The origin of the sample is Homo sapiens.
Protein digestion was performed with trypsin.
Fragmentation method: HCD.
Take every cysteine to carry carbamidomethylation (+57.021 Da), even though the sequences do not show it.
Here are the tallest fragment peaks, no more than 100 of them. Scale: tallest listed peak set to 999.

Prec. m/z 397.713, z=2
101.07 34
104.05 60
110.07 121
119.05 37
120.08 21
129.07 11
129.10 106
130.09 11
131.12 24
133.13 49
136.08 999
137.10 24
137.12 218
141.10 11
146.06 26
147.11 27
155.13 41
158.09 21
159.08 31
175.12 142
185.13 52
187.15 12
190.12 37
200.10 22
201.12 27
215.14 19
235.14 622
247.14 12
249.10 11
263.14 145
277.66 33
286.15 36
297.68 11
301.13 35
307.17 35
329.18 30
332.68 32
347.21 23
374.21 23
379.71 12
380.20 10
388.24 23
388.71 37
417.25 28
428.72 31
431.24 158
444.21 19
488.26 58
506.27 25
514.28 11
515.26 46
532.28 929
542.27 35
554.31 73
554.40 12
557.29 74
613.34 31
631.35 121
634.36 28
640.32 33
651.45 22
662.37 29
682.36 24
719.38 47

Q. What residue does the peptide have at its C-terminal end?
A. Arginine (R).

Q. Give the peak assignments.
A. {"175.12": "y1 +R", "374.21": "y3 +AQ", "431.24": "y4 +G", "532.28": "y5 +T", "631.35": "y6 +V", "263.14": "b2 +YV", "158.09": "y1-NH3", "286.15": "y2-NH3", "514.28": "y5-H2O", "515.26": "y5-NH3", "613.34": "y6-H2O", "307.17": "y6-H2O^2+", "235.14": "a2", "388.71": "parent-H2O^2+", "129.07": "GA internal", "159.08": "TG internal", "200.10": "AQ internal", "201.12": "VT internal", "329.18": "VTGA internal", "101.07": "immonium Q", "136.08": "immonium Y"}

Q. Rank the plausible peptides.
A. YVTGAQR
Estimated confidence: secure, 99%
Also possible: none in contention

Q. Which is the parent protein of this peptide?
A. Centromere/kinetochore protein zw10 homolog (ZW10, O43264), residues 131 to 137.